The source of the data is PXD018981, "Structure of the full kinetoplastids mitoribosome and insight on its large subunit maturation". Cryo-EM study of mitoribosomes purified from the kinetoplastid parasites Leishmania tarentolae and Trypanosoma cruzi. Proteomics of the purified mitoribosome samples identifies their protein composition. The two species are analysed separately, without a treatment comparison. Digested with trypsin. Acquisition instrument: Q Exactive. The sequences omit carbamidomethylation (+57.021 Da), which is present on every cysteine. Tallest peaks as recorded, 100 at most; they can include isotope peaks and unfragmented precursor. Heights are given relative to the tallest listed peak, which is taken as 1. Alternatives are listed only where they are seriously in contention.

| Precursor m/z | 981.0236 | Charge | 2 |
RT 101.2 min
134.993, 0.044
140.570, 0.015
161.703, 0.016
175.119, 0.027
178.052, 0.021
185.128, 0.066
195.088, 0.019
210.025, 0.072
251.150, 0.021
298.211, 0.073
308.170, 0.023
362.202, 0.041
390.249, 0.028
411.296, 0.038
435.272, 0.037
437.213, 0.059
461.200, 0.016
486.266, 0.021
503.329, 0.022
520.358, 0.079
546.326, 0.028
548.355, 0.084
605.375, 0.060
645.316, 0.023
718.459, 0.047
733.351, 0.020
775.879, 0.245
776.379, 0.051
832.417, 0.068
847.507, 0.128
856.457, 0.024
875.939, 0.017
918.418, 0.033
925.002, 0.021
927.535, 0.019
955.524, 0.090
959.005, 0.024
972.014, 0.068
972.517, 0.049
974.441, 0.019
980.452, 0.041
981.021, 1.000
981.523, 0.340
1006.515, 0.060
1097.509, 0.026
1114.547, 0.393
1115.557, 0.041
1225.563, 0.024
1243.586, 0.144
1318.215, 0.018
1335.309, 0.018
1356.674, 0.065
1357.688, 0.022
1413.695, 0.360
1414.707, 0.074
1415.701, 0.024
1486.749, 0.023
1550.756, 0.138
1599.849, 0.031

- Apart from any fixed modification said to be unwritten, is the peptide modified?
  No, there is none to report.

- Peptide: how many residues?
  18 residues in total.

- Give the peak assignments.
  175.119 y1, 733.351 y6, 918.418 y8, 1114.547 y10, 1243.586 y11, 1356.674 y12, 1413.695 y13, 1550.756 y14, 775.879 y14++, 832.417 y15++, 185.128 b2, 298.211 b3, 411.296 b4, 548.355 b5, 605.375 b6, 718.459 b7, 847.507 b8, 520.358 a5, 972.014 precursor-H2O++, 981.021 precursor++, 195.088 internal-HG, 251.150 internal-LH, 308.170 internal-LHG, 435.272 internal-ALLH, 437.213 internal-HGLE, 776.379 y14++ 13C, 972.517 precursor-H2O++ 13C, 981.523 precursor++ 13C, 1115.557 y10 13C, 1357.688 y12 13C, 1414.707 y13 13C, 1415.701 y13 13C2

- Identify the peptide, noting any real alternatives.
  #1 IALLHGLEPVANETAQER (confidence 99%)
Another precursor seems to contribute: TLRDPTATVPSFEAISQK/2 at m/z 981.02, with 362.202 y3, 486.266 b4, 546.326 y5, 955.524 b9, 1006.515 y9, 1486.749 b14